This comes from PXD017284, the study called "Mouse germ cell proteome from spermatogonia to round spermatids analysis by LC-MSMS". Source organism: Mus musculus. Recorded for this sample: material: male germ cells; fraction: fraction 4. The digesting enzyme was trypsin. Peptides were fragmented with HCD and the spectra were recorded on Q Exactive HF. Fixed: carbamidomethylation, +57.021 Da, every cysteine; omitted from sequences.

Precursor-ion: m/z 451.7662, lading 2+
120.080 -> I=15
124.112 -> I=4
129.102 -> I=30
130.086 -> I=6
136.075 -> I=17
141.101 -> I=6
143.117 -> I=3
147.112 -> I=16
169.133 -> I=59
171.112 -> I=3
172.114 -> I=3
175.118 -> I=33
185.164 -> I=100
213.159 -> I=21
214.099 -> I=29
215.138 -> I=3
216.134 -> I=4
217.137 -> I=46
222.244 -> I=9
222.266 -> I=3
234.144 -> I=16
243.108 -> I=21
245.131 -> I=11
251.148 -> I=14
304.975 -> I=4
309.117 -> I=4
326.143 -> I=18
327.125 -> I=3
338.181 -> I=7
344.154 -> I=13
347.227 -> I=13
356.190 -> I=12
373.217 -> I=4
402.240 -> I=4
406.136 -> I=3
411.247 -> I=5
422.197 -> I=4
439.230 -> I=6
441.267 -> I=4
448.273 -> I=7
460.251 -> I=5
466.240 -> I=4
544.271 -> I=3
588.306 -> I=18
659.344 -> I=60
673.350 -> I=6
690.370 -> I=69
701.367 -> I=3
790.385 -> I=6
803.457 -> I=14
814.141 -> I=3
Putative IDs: {"VINQTLSK": "99%"}
Chemical formula: C39H71N11O13
Calculated mass: 901.5233 Da
Precursor mass error: -6.0 ppm
Cleavages seen: 6 of 7
Source protein: Tubulin delta chain (Tubd1, Q9R1K7)
Position in protein: 72-79
Taxon: Mus musculus
Precursor neutral mass: 901.518 Da
Matched peaks:
m/z 147.112: y1
m/z 234.144: y2
m/z 347.227: y3
m/z 448.273: y4
m/z 690.370: y6
m/z 803.457: y7
m/z 213.159: b2
m/z 129.102: y1-18
m/z 130.086: y1-17
m/z 216.134: y2-18
m/z 673.350: y6-17
m/z 185.164: a2
m/z 326.143: int(NQT-18)
m/z 344.154: int(NQT)
m/z 356.190: int(INQ)
Probable co-eluting peptide: LMAGASPTR, 2+, precursor 452.24. Ions: y1 175.118, b2 245.131, y3 373.217, y4 460.251, y6 588.306, y7 659.344, y8 790.385